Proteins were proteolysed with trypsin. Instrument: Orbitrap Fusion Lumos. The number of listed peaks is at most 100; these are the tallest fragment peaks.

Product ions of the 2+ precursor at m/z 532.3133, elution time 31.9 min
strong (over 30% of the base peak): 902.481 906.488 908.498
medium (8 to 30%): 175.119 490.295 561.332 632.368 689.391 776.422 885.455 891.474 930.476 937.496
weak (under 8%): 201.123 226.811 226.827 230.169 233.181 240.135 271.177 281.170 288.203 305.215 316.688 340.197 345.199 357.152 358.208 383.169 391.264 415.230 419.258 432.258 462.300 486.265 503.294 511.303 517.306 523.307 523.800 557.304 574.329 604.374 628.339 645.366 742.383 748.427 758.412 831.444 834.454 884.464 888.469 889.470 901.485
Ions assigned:
mz,ion
175.119,y1
288.203,y2
432.258,y4
503.294,y5
574.329,y6
645.366,y7
419.258,b1
490.295,b2
561.332,b3
632.368,b4
689.391,b5
776.422,b6
271.177,y2-NH3
358.208,y3-NH3
415.230,y4-NH3
486.265,y5-NH3
557.304,y6-NH3
628.339,y7-NH3
758.412,b6-H2O
391.264,a1
462.300,a2
604.374,a4
748.427,a6
523.307,prec-H2O++
523.800,prec-NH3++
305.215,intact tag
Leading candidate: [TMTpro]-NAAAGSLR, probability 99%
Modifications: a TMTpro tag on the N-terminus | Elemental formula: C38[13C]7H79N13[15N]2O14 | Precursor error: +1.3 ppm | Matched intensity: 30% | Bonds covered: 7 of 7 | Precursor neutral mass: 1062.612 Da